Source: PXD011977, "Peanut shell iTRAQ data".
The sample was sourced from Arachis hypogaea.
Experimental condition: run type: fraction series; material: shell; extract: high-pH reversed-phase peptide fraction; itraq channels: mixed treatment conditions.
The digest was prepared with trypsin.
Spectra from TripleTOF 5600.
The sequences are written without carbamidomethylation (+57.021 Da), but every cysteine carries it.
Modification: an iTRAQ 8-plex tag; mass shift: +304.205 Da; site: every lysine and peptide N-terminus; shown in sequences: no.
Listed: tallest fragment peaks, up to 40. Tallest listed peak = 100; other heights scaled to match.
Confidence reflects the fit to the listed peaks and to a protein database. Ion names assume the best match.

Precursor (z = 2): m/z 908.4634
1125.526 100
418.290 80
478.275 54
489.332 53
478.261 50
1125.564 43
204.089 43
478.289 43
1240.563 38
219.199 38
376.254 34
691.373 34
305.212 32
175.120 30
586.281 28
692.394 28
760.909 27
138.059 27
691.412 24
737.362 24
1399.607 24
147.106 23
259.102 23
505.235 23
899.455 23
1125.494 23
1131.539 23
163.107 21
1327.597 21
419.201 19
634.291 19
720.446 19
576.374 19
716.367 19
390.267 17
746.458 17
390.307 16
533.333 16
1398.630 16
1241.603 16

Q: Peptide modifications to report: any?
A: Yes, list deamidation on N4.

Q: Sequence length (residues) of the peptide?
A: The peptide has 15 residues.

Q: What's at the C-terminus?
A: Arginine, symbol R.

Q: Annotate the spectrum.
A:
175.120,y_1
305.212,tag ion
390.307,a_1
418.290,b_1
478.275,y_4
489.332,b_2
576.374,b_3
737.362,y_7
899.455,precursor-H2O^2
1125.526,y_11
1240.563,y_12
1327.597,y_13
1398.630,y_14

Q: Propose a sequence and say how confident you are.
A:
- LASN[+0.9840]GMLSGSDGVFR | fairly high

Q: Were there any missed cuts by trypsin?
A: No missed cleavages.

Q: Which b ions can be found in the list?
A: b1, b2 and b3.

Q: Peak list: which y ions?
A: y1, y4, y7, y11, y12, y13 and y14.